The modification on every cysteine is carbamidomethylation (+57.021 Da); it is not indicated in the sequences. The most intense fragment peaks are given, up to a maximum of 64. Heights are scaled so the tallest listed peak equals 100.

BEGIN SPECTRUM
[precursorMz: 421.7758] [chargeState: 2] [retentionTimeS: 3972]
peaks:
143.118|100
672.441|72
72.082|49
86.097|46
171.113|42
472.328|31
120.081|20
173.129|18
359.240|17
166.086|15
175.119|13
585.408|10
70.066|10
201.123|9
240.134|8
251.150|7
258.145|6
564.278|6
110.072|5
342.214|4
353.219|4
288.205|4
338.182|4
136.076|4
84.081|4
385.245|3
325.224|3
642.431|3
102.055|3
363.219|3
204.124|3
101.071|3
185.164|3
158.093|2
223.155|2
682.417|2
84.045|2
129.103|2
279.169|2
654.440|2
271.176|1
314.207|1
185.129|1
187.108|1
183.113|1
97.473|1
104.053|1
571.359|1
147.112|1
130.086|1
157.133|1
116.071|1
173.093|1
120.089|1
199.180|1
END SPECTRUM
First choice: AVSLIALR
ID confidence: high
Modifications: none
Elemental formula: C38H71N11O10
Calculated monoisotopic mass: 841.5385 Da
Matched intensity: 79%
Backbone bonds with an ion: 6 of 7
Observed mass: 841.537 Da
Residues the ladder does not order: A1-V2
Identified fragments:
ion	m/z
immonium V	72.08
immonium L/I	86.10
a2	143.12
internal IA-CO	157.13
y1-NH3	158.09
b2	171.11
internal SL-CO	173.13
y1	175.12
internal SL-H2O	183.11
internal IA	185.13
internal VS	187.11
internal SL	201.12
b3-H2O	240.13
b3	258.15
y2-NH3	271.18
y2	288.21
internal SLI	314.21
y3-NH3	342.21
b4-H2O	353.22
y3	359.24
internal SLIA	385.25
y4	472.33
y5	585.41
y6	672.44

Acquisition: The biological material was derived from Methylocystis hydrogenophila. Experimental condition: strain: SC2; material: cells. Protease used: trypsin. The data come from Q Exactive.